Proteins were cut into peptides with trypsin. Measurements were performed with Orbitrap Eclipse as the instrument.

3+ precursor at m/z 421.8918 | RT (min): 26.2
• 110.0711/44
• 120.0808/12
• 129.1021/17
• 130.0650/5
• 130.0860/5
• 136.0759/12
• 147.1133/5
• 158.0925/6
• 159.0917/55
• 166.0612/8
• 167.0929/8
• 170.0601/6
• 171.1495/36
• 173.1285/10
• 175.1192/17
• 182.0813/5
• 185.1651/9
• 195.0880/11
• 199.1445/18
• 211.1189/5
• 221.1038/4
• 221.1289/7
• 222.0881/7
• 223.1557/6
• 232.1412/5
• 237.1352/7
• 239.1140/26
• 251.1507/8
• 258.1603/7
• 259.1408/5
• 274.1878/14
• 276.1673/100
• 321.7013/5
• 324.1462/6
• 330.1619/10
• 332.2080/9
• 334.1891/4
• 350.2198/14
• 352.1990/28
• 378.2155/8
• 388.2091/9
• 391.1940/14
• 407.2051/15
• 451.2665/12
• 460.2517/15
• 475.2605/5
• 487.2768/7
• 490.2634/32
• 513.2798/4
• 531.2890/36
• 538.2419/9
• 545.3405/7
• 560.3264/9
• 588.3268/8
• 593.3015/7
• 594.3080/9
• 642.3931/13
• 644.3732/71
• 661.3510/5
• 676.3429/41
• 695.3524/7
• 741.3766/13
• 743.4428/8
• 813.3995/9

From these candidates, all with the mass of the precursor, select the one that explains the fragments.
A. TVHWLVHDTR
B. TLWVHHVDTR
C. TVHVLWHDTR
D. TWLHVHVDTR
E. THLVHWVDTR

E
Matched b and y ions per candidate: 3 for A, 4 for B, 3 for C, 4 for D and 12 for E.

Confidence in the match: 0.99
Annotated peaks: 175.12 y1, 276.17 y2, 391.19 y3, 490.26 y4, 676.34 y5, 813.40 y6, 407.21 y6++, 513.28 y8++, 388.21 y9+++, 239.11 b2, 352.20 b3, 451.27 b4, 588.33 b5, 158.09 y1-NH3, 259.14 y2-NH3, 330.16 y5-NH3++, 221.10 b2-H2O, 334.19 b3-H2O, 211.12 a2, 223.16 int HL-CO, 237.14 int VH, 251.15 int HL, 324.15 int HW, 350.22 int HLV, 487.28 int HLVH, 538.24 int HWVD, 110.07 imm H, 159.09 imm W